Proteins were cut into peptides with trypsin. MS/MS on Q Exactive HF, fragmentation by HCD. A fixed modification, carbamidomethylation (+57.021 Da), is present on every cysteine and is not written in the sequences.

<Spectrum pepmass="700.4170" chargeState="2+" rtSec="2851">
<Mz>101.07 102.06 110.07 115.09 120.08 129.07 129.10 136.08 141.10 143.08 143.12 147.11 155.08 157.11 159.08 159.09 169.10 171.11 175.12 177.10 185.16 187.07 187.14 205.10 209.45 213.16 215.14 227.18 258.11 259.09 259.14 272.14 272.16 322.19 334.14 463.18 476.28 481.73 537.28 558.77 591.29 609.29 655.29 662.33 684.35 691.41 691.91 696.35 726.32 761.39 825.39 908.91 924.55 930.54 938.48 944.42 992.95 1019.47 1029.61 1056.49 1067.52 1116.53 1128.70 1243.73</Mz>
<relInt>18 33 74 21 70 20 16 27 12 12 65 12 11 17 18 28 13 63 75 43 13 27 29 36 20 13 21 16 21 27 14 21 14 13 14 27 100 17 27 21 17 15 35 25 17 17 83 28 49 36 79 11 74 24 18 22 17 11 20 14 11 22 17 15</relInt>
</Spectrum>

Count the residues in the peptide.
12 residues long.

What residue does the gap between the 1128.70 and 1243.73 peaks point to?
The distance between the peaks is 115.03, which fits the residue mass of aspartate (D), 115.03.

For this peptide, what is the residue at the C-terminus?
R = arginine.

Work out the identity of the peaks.
476.28 y4; 691.91 parent-17^2; 175.12 y1; 924.55 b8; 272.14 b2; 1128.70 y10; 691.41 parent-18^2; 157.11 y1-18; 1243.73 y11; 259.14 y2-17

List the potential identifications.
* RDVVILLDSITR (confidence 0.99)

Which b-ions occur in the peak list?
b2 and b8.

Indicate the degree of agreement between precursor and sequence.
The error is 0.0 ppm relative to the theoretical m/z of 700.4170.

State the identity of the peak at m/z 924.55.
The signal at m/z 924.55 is annotated b8: the first 8 residues (RDVVILLD), charge 1+.